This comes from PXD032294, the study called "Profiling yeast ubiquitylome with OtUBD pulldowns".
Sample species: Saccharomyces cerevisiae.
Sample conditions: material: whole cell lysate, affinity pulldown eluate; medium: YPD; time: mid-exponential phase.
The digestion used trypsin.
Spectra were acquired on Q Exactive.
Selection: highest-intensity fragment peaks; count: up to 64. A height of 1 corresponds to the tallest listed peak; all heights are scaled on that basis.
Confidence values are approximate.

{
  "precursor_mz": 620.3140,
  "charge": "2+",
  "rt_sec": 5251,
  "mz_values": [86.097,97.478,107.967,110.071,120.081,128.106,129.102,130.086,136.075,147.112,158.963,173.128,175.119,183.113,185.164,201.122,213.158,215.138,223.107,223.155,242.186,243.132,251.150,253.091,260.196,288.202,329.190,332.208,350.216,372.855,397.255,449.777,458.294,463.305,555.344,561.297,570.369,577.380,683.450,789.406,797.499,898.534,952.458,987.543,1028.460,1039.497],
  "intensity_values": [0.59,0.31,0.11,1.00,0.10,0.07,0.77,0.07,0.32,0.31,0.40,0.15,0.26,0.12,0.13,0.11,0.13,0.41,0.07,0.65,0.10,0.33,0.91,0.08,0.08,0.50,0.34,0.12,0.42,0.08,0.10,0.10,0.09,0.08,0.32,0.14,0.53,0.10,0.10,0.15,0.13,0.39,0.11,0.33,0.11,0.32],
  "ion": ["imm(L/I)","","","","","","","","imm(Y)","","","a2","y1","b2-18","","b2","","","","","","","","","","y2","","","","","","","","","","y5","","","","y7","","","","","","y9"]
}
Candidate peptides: {"VTSYDITGDIR": 0.99}
Modified residues: none
Calculated monoisotopic mass: 1238.6143 Da
Matched intensity: 22%
Bonds covered: 5 of 10
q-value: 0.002
Species: Saccharomyces cerevisiae
Measured neutral mass: 1238.613 Da
Order not shown by the fragments: V1-T2, S3-Y4, D5-I6, T7-D9
Looks chimeric with: EIVTNILKPGR, charge 2, m/z 620.37; its peaks: b2 (243.132) | y3 (329.190) | y5 (570.369) | y6 (683.450) | y7 (797.499)